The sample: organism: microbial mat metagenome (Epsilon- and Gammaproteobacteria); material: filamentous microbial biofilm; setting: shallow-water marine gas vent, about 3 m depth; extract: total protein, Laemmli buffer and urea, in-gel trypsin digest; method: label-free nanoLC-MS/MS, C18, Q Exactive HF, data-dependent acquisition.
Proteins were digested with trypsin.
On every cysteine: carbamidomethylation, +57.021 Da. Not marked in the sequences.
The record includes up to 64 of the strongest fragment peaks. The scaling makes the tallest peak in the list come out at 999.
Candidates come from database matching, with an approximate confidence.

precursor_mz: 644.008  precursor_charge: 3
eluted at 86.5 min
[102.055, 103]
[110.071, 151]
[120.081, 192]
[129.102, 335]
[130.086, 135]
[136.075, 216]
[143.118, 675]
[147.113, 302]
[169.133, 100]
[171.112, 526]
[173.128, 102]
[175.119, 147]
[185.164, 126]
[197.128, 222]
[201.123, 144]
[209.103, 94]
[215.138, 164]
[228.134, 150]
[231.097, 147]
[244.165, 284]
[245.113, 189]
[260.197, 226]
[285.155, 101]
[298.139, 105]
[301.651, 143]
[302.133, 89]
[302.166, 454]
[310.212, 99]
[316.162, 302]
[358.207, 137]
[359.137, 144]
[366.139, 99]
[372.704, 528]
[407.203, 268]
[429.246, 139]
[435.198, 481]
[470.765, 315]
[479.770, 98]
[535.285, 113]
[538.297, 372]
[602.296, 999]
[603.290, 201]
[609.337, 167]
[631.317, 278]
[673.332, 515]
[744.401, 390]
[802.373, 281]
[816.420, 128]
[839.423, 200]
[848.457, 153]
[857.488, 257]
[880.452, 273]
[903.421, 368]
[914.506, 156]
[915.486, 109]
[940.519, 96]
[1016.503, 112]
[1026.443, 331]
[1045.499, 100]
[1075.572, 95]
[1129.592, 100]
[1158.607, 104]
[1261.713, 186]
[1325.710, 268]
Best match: VAPEAHPVLLTEAPM(ox)NPK 0.99
Mods: oxidation on M15; Molecular formula: C86H140N22O26S; Bonds covered: 11 of 17; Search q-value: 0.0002; Observed mass: 1929.002 Da; Residues the ladder does not order: V1-A2, P3-H6, P7-V8, P14-M15
Assignments:
[102.055, 103] <immonium E>
[110.071, 151] <immonium H>
[120.081, 192] <?>
[129.102, 335] <y1-H2O>
[130.086, 135] <y1-NH3>
[136.075, 216] <?>
[143.118, 675] <a2>
[147.113, 302] <y1>
[169.133, 100] <?>
[171.112, 526] <b2>
[173.128, 102] <?>
[175.119, 147] <?>
[185.164, 126] <?>
[197.128, 222] <?>
[201.123, 144] <?>
[209.103, 94] <?>
[215.138, 164] <?>
[228.134, 150] <?>
[231.097, 147] <?>
[244.165, 284] <y2>
[245.113, 189] <?>
[260.197, 226] <?>
[285.155, 101] <?>
[298.139, 105] <internal APE>
[301.651, 143] <y5^2>
[302.133, 89] <internal TEA>
[302.166, 454] <?>
[310.212, 99] <internal PVL>
[316.162, 302] <?>
[358.207, 137] <y3>
[359.137, 144] <internal PM(ox)N>
[366.139, 99] <?>
[372.704, 528] <?>
[407.203, 268] <?>
[429.246, 139] <?>
[435.198, 481] <internal PEAH>
[470.765, 315] <?>
[479.770, 98] <?>
[535.285, 113] <?>
[538.297, 372] <y5-CH4SO>
[602.296, 999] <y5>
[603.290, 201] <?>
[609.337, 167] <y6-CH4SO>
[631.317, 278] <internal PEAHPV>
[673.332, 515] <y6>
[744.401, 390] <?>
[802.373, 281] <y7>
[816.420, 128] <?>
[839.423, 200] <y8-CH4SO>
[848.457, 153] <y16-CH4SO^2>
[857.488, 257] <?>
[880.452, 273] <y16^2>
[903.421, 368] <y8>
[914.506, 156] <b9>
[915.486, 109] <?>
[940.519, 96] <?>
[1016.503, 112] <y9>
[1026.443, 331] <?>
[1045.499, 100] <?>
[1075.572, 95] <?>
[1129.592, 100] <y10>
[1158.607, 104] <?>
[1261.713, 186] <y12-CH4SO>
[1325.710, 268] <y12>